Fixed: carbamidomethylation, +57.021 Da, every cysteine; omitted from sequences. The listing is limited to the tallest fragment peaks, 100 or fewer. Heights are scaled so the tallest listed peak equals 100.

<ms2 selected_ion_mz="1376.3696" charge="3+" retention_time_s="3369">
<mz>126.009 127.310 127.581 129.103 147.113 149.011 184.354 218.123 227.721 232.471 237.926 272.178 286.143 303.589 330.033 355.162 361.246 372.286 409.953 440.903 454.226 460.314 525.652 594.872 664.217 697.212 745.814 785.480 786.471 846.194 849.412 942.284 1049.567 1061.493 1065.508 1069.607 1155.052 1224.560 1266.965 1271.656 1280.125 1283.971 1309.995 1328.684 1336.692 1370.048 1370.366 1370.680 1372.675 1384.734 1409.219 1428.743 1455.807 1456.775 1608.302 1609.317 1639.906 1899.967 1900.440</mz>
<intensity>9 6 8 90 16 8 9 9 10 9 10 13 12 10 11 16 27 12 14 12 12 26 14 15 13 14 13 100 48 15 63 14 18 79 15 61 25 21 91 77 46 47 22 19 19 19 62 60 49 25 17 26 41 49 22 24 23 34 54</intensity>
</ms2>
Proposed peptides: {"SLKPQSATVHDFQEEFGLDQ[+0.9840]TQALAISDHFPVEVTLK": "40%", "SLKPQSATVHDFQEEFGLDQTQ[+0.9840]ALAISDHFPVEVTLK": "35%", "SLKPQSATVHDFQEEFGLDQTQALAISDHFPVEVTLK selected as M+1": "15%"}
Protein: Deoxyribonuclease-1-like 2 (DNASE1L2, Q92874)
Position in protein: 260-296
Peak labels (first sequence):
y1-H2O	129.103
y1	147.113
y3	361.246
y4	460.314
y7	785.480
b15²⁺	849.412
b10	1049.567
b19²⁺	1065.508
y9	1069.607
y34³⁺	1266.965
y11	1271.656
b23²⁺	1280.125
precursor-H2O³⁺	1370.366
precursor-NH3³⁺	1370.680
y12	1384.734
y13	1455.807
y28²⁺	1608.302
y15	1639.906

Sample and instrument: The specimen is from Homo sapiens. Digested with trypsin. Fragmentation was carried out by HCD.